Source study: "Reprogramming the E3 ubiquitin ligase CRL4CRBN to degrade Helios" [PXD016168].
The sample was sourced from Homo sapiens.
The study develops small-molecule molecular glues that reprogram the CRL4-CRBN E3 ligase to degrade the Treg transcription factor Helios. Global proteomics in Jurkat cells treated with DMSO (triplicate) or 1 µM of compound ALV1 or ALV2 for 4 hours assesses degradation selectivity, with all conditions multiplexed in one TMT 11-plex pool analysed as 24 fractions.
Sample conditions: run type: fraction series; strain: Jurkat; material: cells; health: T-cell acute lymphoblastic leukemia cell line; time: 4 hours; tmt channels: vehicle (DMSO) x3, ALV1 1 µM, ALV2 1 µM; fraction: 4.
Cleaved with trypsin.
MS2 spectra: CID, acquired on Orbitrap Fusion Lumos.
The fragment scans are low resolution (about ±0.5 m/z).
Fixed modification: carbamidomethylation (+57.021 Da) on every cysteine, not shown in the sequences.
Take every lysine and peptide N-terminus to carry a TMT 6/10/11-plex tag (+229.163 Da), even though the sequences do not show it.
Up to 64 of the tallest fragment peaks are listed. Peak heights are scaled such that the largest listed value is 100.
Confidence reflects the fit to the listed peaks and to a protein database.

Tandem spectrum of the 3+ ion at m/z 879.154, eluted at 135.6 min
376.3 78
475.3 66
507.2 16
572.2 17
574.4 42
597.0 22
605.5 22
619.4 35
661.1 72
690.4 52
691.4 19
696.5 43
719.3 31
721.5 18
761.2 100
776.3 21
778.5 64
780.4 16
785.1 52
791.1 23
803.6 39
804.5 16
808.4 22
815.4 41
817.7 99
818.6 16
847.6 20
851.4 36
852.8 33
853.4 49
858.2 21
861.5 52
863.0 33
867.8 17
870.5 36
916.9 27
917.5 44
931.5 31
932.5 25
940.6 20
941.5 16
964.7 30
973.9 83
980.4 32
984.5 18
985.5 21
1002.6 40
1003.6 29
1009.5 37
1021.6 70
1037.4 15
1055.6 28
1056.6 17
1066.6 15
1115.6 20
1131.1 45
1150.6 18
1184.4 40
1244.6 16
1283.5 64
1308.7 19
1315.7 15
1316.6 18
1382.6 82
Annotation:
376.3 → y1+ +K
619.4 → y3+ +NE
690.4 → y4+ +A
803.6 → y5+ +L
931.5 → y6+ +Q
1002.6 → y7+ +A
1115.6 → y8+ +I
1244.6 → y9+ +E
1315.7 → y10+ +A
791.1 → y12++ +HQ
940.6 → y15++ +VEA
572.2 → b3+ +QVD
984.5 → b7+
1055.6 → b8+ +A
597.0 → b9++ +H
661.1 → b10++ +Q
696.5 → b11++ +A
761.2 → b12++ +E
817.7 → b13++ +I
853.4 → b14++ +A
916.9 → b15++ +Q
973.9 → b16++ +L
1009.5 → b17++ +A
1131.1 → b19++ +NE
985.5 → y7-NH3+
808.4 → b13-H2O++
964.7 → b16-H2O++
691.4 → y4+ isotope
804.5 → y5+ isotope
1003.6 → y7+ isotope
1056.6 → b8+ isotope
Call: QVDAIVEAHQAEIAQLANEK
Confidence: 0.99
Modified residues: only the fixed ones
Monoisotopic mass: 2634.4383 Da
Cleavages seen: 14 of 19
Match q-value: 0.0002
Observed mass: 2634.440 Da